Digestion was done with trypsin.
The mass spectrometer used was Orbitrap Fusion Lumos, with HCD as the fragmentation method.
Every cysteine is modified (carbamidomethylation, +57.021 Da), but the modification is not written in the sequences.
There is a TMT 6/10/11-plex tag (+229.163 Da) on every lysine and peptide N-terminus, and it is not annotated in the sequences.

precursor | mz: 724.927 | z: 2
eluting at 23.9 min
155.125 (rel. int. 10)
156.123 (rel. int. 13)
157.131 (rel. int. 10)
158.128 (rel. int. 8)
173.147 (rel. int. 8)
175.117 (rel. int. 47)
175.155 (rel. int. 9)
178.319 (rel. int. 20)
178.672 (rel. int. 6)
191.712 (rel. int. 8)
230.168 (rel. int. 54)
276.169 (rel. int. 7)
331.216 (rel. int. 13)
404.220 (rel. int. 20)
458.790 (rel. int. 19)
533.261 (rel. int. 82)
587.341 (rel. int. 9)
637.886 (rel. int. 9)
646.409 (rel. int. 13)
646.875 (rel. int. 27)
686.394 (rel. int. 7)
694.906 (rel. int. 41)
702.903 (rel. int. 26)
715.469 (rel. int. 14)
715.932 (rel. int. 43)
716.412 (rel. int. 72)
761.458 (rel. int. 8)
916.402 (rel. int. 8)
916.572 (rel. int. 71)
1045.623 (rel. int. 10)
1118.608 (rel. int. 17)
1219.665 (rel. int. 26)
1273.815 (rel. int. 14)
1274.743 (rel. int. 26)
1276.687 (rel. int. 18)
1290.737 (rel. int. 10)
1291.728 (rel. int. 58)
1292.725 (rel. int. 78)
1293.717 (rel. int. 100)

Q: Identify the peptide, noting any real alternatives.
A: TLKDEQTR
Certainty: 0.98

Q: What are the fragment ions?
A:
175.12 y1
276.17 y2
404.22 y3
533.26 y4
1118.61 y7
331.22 b1
916.57 b4
458.79 b4(2+)
1045.62 b5
587.34 b6(2+)
1274.74 b7
715.93 parent-18(2+)
716.41 parent-17(2+)
230.17 tag ion

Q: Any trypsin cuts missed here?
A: Missed after K3; count 1.

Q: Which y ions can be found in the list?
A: y1, y2, y3, y4 and y7.

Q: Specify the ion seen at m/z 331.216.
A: m/z 331.216 corresponds to b1, i.e. the first residue (T), charge 1+.